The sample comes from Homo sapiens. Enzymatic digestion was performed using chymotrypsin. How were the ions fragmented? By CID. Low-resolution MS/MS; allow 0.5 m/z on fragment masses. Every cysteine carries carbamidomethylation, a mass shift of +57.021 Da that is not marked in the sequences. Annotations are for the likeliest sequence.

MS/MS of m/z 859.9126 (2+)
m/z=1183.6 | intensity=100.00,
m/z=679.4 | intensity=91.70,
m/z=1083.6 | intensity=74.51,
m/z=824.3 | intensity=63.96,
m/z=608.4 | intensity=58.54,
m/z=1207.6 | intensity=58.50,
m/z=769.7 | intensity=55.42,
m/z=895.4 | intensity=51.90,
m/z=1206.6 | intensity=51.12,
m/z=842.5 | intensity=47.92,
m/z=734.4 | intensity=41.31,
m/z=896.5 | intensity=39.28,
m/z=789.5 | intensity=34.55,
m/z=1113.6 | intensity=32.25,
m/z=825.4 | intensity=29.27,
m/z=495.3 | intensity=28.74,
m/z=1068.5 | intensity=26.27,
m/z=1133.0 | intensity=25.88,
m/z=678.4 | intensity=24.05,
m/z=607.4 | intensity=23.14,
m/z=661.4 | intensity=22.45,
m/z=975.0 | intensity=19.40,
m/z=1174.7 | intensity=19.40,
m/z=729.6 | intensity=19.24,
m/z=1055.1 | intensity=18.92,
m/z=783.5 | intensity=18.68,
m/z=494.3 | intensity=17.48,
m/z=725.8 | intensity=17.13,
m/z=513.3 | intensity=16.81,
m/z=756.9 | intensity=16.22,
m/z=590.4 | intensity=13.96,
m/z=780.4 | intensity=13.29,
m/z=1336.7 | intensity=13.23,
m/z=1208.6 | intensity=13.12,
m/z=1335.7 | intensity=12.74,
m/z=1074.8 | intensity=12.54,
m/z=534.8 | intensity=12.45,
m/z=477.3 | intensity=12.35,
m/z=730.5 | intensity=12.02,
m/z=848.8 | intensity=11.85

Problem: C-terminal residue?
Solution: Y (tyrosine).

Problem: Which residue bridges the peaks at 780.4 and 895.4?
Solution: Difference 115.0, in line with aspartate (D) (residue mass 115.0).

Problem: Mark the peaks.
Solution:
513.3,y(4)
824.3,y(7)
780.4,b(6)
895.4,b(7)
1206.6,b(10)
1335.7,b(11)
769.7,b(13)++
495.3,y(4)-H2O
825.4,y(7) M+1
1336.7,b(11) M+1

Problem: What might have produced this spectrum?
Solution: IFVEKYDPTIEDSY
Estimated probability: 0.99
Runners-up: none